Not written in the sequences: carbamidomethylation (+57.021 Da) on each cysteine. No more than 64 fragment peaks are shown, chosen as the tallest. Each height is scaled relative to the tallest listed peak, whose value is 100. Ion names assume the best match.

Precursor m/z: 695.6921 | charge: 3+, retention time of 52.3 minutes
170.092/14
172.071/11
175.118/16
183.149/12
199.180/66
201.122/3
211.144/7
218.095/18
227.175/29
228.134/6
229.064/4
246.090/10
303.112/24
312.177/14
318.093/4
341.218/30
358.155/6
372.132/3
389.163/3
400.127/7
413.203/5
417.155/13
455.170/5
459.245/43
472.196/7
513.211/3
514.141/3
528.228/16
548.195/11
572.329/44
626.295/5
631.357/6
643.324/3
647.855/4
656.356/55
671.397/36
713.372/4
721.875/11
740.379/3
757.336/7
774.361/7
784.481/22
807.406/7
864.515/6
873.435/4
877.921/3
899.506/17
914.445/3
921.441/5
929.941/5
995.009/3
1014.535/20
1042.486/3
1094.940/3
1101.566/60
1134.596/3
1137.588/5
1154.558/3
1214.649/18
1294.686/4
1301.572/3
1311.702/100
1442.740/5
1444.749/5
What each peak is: y_1 +R = 175.118, y_2 +H = 312.177, y_3 +F = 459.245, y_4 +I = 572.329, y_5 +V = 671.397, y_6 +L = 784.481, y_7 +D = 899.506, y_8 +D = 1014.535, y_9 +S = 1101.566, y_10 +L = 1214.649, y_11 +P = 1311.702, y_11++ = 656.356, y_12 +M = 1442.740, y_12++ = 721.875, y_14++ +GN = 807.406, y_16++ +NM = 929.941, b_2 +LL = 227.175, b_3 +N = 341.218, b_6 +MGN = 643.324, b_7 +M = 774.361, b_12 = 1301.572, y_11-NH3 = 1294.686, y_16-NH3++ = 921.441, b_6-NH3 = 626.295, b_7-NH3 = 757.336, a_2 = 199.180, int(GN) = 172.071, int(PL-CO) = 183.149, int(LS) = 201.122, int(PL) = 211.144, int(NM-CO) = 218.095, int(LN) = 228.134, int(NM) = 246.090, int(NMG) = 303.112, int(SDD) = 318.093, int(PLSD) = 413.203, int(NMGN) = 417.155, int(PLSDD) = 528.228
Candidate: LLNMGNMPLSDDLVIFHR, near certain, 99%
Modified residues: none
Chemical formula: C92H149N25O26S2
Theoretical neutral mass: 2084.0547 Da
Intensity explained: 86%
Source protein: Glutamate mutase epsilon subunit (glmE, A0A2A6ECZ2)
Residues: 430-447
Species: Prevotella intermedia

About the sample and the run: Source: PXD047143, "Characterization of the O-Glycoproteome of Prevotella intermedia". Taxon: Prevotella intermedia ATCC 25611 = DSM 20706. Sample conditions: strain: ATCC 25611. The protein sample was treated with trypsin for digestion. Instrument: Orbitrap Fusion Lumos.